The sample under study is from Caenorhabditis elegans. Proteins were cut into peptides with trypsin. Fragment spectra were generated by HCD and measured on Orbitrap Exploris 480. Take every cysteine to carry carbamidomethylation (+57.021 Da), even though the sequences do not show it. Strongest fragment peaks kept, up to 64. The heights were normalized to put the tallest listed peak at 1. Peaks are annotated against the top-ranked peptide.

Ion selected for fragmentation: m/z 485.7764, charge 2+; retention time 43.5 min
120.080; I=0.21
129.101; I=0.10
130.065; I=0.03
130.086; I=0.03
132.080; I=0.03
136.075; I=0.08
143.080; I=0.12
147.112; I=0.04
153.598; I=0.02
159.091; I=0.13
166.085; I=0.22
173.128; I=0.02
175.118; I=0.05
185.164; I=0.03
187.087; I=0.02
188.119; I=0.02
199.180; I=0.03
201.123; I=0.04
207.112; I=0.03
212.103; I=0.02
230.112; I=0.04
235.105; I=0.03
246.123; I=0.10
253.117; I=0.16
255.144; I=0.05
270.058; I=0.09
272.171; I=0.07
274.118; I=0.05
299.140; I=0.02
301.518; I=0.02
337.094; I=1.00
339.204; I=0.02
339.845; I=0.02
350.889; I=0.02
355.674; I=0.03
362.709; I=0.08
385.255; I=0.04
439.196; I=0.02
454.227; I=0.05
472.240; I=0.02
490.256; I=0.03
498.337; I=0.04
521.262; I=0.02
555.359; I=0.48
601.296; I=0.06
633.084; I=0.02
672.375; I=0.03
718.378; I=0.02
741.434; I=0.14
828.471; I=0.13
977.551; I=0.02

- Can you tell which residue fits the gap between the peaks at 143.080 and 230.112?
  Spacing 87.032 -> serine (S), residue mass 87.032.

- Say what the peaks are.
  y1 +R = 175.118; y2 +P = 272.171; y3 +L = 385.255; y4 +L = 498.337; y5 +G = 555.359; y6 +W = 741.434; y7 +S = 828.471; b2 +AA = 143.080; b3 +S = 230.112; y2-NH3 = 255.144; y6-NH3^2+ = 362.709; b3-H2O = 212.103; Imm-W = 159.091

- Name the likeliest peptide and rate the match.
  AASWGLLPR
Conf.: 0.99

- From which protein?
  Dihydroorotate dehydrogenase (quinone), mitochondrial (dhod-1, O01815), residues 71 to 79.

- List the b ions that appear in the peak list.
  b2 and b3.